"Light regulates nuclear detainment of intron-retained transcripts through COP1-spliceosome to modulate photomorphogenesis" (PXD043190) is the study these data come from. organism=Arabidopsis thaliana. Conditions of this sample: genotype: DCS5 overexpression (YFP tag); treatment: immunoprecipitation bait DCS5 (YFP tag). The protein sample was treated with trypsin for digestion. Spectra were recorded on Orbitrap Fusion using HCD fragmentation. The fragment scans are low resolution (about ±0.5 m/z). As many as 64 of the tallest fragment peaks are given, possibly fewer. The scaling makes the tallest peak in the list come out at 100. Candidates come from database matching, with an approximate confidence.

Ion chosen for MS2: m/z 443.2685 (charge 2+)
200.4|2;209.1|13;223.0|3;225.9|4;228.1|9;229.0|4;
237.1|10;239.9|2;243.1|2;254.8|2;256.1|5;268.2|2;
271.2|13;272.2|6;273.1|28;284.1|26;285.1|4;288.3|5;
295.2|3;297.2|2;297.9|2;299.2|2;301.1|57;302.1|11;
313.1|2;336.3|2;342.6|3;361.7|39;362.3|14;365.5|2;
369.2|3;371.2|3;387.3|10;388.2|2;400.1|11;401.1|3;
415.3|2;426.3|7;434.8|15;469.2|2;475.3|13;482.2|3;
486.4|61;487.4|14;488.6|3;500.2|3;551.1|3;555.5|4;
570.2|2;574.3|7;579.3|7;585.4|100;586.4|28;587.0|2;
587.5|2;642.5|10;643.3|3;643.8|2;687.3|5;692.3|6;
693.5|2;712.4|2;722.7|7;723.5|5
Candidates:
  YHVVVIR, 0.98
Mods: none | Elemental formula: C42H68N12O9 | Calculated mass: 884.5232 Da | Protein match: Aquaporin PIP1-1 (PIP1-1, P61837) | Protein positions: 272-278 | Residues the ladder does not order: I6-R7
Peak annotations: 288.3 [y(2)], 387.3 [y(3)], 486.4 [y(4)], 585.4 [y(5)], 361.7 [y(6)^2], 301.1 [b(2)], 400.1 [b(3)], 271.2 [y(2)-NH3], 369.2 [y(3)-H2O], 273.1 [a(2)], 388.2 [y(3)+i], 401.1 [b(3)+i], 487.4 [y(4)+i], 586.4 [y(5)+i]